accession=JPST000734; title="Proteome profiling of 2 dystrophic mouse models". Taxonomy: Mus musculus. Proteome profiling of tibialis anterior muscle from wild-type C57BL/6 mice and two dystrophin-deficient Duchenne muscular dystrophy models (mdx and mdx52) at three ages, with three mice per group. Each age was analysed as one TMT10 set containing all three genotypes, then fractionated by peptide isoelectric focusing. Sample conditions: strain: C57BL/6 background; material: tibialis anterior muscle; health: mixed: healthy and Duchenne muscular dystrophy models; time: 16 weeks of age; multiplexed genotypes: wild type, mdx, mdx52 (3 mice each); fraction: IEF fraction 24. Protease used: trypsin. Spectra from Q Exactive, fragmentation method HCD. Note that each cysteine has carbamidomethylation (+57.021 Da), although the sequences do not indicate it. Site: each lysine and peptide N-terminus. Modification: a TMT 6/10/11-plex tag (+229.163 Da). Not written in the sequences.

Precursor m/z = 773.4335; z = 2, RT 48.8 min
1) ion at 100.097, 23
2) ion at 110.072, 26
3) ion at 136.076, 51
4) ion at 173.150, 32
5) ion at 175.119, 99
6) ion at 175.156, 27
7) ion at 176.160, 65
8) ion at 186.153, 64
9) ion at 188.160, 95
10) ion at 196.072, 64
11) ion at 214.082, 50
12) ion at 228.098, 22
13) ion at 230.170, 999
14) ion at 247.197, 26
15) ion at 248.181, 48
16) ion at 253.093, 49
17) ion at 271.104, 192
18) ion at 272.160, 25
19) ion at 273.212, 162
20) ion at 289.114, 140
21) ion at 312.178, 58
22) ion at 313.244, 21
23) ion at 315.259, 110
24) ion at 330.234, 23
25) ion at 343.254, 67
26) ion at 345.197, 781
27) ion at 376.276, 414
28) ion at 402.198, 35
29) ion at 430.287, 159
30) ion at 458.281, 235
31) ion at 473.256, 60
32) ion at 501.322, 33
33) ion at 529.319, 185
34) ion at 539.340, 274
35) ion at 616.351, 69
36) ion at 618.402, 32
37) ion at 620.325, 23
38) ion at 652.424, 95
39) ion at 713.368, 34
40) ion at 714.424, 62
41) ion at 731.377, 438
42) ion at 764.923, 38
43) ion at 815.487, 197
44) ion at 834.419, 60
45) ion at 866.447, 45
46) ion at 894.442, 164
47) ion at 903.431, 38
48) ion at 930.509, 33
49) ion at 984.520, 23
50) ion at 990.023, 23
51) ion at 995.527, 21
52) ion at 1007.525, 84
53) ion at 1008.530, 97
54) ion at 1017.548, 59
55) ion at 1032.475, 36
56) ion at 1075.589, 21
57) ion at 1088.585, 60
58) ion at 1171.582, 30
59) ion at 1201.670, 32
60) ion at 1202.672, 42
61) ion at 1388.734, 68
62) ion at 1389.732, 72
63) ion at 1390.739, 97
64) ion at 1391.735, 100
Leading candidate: DIASDYLYK
Confidence: 99%
Molecular formula: C66[13C]8H114N12[15N]2O21; Theoretical neutral mass: 1544.8492 Da; Mass error: +2.1 ppm; Share of listed intensity explained: 67%; Backbone bonds with an ion: 8 of 8; Species: Mus musculus; Measured neutral mass: 1544.852 Da; Order not shown by the fragments: none
Annotated peaks:
* 136.076 = imm. Y
* 230.170 = cleaved tag
* 272.160 = int(IAS)
* 345.197 = b1
* 376.276 = y1
* 430.287 = a2
* 458.281 = b2
* 501.322 = a3
* 529.319 = b3
* 539.340 = y2
* 616.351 = b4
* 652.424 = y3
* 713.368 = b5-H2O
* 731.377 = b5
* 764.923 = precursor-NH3++
* 815.487 = y4
* 866.447 = a6
* 894.442 = b6
* 930.509 = y5
* 1007.525 = b7
* 1008.530 = b7 M+1
* 1017.548 = y6
* 1088.585 = y7
* 1201.670 = y8
* 1202.672 = y8 M+1